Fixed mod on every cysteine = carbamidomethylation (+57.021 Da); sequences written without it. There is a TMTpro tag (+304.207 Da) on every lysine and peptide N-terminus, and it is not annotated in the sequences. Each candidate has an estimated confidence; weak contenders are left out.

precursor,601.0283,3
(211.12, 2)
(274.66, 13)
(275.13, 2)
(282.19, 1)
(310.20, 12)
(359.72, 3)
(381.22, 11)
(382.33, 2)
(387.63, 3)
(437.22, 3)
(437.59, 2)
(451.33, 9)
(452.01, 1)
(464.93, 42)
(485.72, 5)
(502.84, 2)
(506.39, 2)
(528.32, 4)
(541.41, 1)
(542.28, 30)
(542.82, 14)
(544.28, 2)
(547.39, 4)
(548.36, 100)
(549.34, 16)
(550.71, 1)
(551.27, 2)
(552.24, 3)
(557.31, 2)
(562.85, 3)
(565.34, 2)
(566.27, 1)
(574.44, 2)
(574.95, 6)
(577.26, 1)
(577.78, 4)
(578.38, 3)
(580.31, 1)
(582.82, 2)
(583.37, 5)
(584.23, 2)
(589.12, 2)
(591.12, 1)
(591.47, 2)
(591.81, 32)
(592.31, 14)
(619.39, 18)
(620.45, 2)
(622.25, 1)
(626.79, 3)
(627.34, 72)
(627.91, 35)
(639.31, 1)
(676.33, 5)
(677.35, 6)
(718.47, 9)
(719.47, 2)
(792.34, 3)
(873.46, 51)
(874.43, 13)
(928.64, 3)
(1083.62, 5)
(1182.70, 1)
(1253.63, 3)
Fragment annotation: 451.33 y1 +K | 548.36 y2 +P | 274.66 y2++ | 619.39 y3 +A | 310.20 y3++ | 718.47 y4 +V | 359.72 y4++ | 928.64 y6 +PI | 464.93 y6++ | 562.85 y8++ +PV | 677.35 b4 | 873.46 b6 +PV | 437.22 b6++ | 485.72 b7++ +P | 1083.62 b8 +I | 542.28 b8++ | 1182.70 b9 +V | 591.81 b9++ | 1253.63 b10 +A | 627.34 b10++ | 578.38 a3 | 549.34 y2 isotope | 620.45 y3 isotope | 719.47 y4 isotope | 874.43 b6 isotope
Top hit: N(+0.98)GEAPVPIVAPK (confidence 95%)
Calculated monoisotopic mass: 1800.0642 Da
Precursor mass error: -0.6 ppm
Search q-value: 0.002
Organism: Streptomyces formicae

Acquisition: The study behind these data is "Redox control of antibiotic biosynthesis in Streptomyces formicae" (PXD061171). Derived from Streptomyces formicae. Experimental condition: material: whole-cell biomass; medium: SFM agar; time: 5 days growth. Proteins were cut into peptides with trypsin. Spectra from Orbitrap Eclipse, fragmentation method CID. Expect fragment mass errors of up to 0.5 m/z.